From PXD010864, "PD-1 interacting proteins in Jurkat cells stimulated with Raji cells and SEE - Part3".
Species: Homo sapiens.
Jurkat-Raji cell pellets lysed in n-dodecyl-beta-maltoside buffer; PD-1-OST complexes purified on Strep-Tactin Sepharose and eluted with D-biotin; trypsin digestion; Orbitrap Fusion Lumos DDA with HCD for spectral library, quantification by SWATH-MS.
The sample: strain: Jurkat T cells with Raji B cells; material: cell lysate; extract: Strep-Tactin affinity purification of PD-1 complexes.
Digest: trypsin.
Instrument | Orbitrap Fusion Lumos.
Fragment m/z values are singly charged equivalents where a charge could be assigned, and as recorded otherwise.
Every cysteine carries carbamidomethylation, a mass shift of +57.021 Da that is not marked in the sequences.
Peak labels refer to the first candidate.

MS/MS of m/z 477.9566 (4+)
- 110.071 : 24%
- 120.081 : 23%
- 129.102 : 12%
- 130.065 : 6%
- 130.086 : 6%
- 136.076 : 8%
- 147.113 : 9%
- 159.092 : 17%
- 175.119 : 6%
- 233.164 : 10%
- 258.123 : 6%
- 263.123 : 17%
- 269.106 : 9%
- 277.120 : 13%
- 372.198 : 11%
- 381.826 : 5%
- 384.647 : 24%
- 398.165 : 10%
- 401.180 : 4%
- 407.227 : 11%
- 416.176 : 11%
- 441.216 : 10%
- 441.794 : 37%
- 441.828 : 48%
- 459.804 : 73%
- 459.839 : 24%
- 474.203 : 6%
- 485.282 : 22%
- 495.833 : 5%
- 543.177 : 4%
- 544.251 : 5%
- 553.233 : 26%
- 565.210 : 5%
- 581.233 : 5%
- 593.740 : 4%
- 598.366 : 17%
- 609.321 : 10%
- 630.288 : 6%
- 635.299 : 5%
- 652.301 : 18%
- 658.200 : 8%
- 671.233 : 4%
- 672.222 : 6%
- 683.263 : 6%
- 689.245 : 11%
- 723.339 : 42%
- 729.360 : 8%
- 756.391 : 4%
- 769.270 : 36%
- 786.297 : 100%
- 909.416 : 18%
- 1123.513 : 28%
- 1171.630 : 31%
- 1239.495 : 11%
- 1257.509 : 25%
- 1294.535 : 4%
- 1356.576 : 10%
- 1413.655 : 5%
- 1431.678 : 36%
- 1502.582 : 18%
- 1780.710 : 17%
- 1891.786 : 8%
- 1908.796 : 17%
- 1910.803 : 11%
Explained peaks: y1 +K 147.113; y3 +PY 407.227; y5 +E(+37.95)D 689.245; y6 +P 786.297; y9 2+ +WVD 593.740; y10 +A 1257.509; y11 +V 1356.576; b2 +HM 269.106; b3 +F 416.176; b4 +H 553.233; b4 2+ 277.120; b5 +V 652.301; b6 +A 723.339; b7 +W 909.416; b9 +VD 1123.513; b12 +PE(+37.95)D 1502.582; y1-H2O 129.102; y1-NH3 130.086; y5-H2O 671.233; y5-NH3 672.222; y6-NH3 769.270; y6-H2O 2+ 384.647; y10-H2O 1239.495; b3-H2O 398.165; precursor 1908.796; AW internal 258.123; WVD internal 401.180; imm H 110.071; imm F 120.081; imm Y 136.076; imm W 159.092
Match: HMFHVAWVDPEDPYK with a calcium ion in place of two protons (+37.947 Da) (unlocalised)
ID confidence: 0.90